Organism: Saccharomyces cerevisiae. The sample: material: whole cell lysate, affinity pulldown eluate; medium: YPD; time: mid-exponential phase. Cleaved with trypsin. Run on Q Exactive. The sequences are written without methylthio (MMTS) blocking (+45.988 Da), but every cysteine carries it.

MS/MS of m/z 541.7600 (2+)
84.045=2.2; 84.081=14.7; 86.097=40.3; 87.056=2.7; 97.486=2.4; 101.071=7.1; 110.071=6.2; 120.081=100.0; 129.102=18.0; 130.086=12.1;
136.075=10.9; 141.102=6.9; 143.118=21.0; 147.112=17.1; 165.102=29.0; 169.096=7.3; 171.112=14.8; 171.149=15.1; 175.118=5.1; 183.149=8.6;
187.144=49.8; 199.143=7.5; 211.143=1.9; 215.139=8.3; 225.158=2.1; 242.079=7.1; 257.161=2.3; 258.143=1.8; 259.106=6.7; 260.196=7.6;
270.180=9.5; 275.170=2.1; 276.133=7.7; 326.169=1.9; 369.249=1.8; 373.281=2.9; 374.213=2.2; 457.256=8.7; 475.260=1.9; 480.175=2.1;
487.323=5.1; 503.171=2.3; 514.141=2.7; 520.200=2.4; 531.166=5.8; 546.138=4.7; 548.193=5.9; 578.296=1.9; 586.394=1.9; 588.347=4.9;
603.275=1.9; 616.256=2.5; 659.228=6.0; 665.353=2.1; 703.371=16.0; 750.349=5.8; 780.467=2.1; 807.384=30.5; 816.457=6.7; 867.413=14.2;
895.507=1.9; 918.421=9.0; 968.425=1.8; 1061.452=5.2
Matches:
#1 FQGCNNLIK (prob. 99%)
Modified residues: only the fixed ones
Molecular formula: C46H75N13O13S2
Bonds covered: 5 of 8
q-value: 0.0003
Protein: Actin-like protein ARP9 (ARP9, Q05123)
Neutral mass: 1081.505 Da
Stretches of unproven order: F1-Q2, G3-N5
Labelled peaks:
| m/z | ion |
|---|---|
| 147.112 | y1 |
| 260.196 | y2 |
| 373.281 | y3 |
| 487.323 | y4 |
| 807.384 | y7 |
| 276.133 | b2 |
| 129.102 | y1-H2O |
| 130.086 | y1-NH3 |
| 918.421 | y8-NH3 |
| 259.106 | b2-NH3 |
| 84.045 | Imm-Q-NH3 |
| 84.081 | Imm-K-NH3 |
| 86.097 | Imm-L/I |
| 87.056 | Imm-N |
| 101.071 | Imm-Q |
| 120.081 | Imm-F |